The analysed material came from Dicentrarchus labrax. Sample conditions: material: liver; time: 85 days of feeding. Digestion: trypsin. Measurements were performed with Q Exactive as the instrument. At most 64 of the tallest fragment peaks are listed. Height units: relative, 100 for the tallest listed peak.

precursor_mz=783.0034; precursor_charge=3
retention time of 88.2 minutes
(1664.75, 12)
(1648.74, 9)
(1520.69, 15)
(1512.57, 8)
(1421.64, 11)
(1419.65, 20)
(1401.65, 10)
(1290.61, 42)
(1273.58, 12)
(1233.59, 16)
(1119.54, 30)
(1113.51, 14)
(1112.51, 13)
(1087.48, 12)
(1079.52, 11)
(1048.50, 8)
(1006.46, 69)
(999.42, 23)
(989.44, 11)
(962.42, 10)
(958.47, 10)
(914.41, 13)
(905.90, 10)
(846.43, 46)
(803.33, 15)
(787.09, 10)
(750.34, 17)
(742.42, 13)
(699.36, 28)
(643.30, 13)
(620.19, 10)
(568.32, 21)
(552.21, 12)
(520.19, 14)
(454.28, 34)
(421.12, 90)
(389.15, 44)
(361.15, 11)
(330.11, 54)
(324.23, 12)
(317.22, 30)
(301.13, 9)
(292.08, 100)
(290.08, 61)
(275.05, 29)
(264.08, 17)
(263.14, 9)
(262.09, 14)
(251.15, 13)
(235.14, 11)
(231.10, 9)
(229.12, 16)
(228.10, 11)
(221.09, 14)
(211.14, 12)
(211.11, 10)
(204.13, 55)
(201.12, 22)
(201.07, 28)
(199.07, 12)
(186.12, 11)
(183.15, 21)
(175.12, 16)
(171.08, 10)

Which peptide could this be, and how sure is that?
MC[Carbamidomethyl]EVYGSTEGNLC[Carbamidomethyl]FMNHIGK (99%)

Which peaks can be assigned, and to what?
186.12 is y2-H2O, 201.12 is internal EV-CO, 204.13 is y2, 211.11 is internal EV-H2O, 221.09 is internal YG, 229.12 is internal EV, 231.10 is internal TE, 235.14 is internal VY-CO, 251.15 is internal HI, 262.09 is internal C[Carbamidomethyl]E-CO, 263.14 is internal VY, 264.08 is a2, 290.08 is internal C[Carbamidomethyl]E, 292.08 is b2, 317.22 is y3, 389.15 is internal C[Carbamidomethyl]EV, 421.12 is b3, 454.28 is y4, 520.19 is b4, 552.21 is internal C[Carbamidomethyl]EVY, 568.32 is y5, 699.36 is y6, 846.43 is y7, 905.90 is y16-NH3++, 914.41 is y16++, 989.44 is y8-NH3, 1006.46 is y8, 1119.54 is y9, 1233.59 is y10, 1273.58 is y11-NH3, 1290.61 is y11, 1419.65 is y12, 1520.69 is y13, 1664.75 is y15